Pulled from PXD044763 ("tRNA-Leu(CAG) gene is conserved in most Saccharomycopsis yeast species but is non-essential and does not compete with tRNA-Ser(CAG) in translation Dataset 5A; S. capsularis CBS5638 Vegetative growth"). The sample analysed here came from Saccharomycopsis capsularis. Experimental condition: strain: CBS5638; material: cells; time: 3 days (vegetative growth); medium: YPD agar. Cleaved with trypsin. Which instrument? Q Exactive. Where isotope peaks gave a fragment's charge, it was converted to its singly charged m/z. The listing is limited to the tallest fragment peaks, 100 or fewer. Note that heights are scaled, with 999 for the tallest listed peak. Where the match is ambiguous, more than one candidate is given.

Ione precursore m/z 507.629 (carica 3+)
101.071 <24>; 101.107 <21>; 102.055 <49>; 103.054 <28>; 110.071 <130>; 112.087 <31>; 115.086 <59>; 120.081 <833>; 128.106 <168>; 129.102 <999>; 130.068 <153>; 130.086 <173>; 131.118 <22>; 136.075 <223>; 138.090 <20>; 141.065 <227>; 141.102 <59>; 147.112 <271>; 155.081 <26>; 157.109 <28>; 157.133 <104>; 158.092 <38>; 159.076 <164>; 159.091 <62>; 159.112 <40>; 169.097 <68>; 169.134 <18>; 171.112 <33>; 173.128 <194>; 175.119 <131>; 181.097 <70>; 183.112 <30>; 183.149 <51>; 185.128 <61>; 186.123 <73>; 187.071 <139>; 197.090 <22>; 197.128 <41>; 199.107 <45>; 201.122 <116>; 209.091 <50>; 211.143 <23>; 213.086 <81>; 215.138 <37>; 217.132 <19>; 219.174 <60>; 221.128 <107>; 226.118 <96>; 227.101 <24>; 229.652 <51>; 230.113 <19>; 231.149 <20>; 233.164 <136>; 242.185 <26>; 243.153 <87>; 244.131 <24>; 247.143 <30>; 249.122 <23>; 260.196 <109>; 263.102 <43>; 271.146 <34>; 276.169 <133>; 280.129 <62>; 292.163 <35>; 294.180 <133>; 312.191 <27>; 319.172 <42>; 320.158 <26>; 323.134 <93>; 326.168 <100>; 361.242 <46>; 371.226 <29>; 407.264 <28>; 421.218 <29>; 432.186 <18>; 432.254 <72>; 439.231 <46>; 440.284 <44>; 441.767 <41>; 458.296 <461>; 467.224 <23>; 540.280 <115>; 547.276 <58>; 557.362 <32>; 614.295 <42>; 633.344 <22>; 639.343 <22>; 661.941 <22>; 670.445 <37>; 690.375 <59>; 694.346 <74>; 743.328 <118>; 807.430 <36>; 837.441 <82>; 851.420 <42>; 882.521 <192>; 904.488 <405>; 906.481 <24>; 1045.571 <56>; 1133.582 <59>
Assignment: VTFKYPDIVPTLK
Match confidence: almost certain
Mods: none; Formula: C74H117N15O19; Monoisotopic mass: 1519.8650 Da; Matched intensity: 49%; Cleavages seen: 8 of 12; From protein: Metalloendopeptidase (DASC09_060190, A0AAV5QUP5); Location: 304-316; Precursor neutral mass: 1519.865 Da; Order not shown by the fragments: V1-T2, F3-Y5, P6-D7
What each peak is:
* 129.102 = y1-H2O
* 120.081 = imm(F)
* 458.296 = y4
* 147.112 = y1
* 136.075 = imm(Y)
* 173.128 = a2
* 882.521 = y8
* 130.086 = y1-NH3
* 294.180 = int. PTL-H2O
* 201.122 = b2
* 540.280 = int. TFKY
* 260.196 = y2
* 326.168 = int. PDI
* 1045.571 = b9-H2O
* 229.652 = y4++
* 361.242 = y3
* 439.231 = int. FKY
* 440.284 = y4-H2O
* 851.420 = b7
* 441.767 = y8++
* 670.445 = y6
* 557.362 = y5
* 183.112 = b2-H2O
* 312.191 = int. PTL
* 242.185 = y2-H2O
* 639.343 = b5
* 101.107 = imm(K)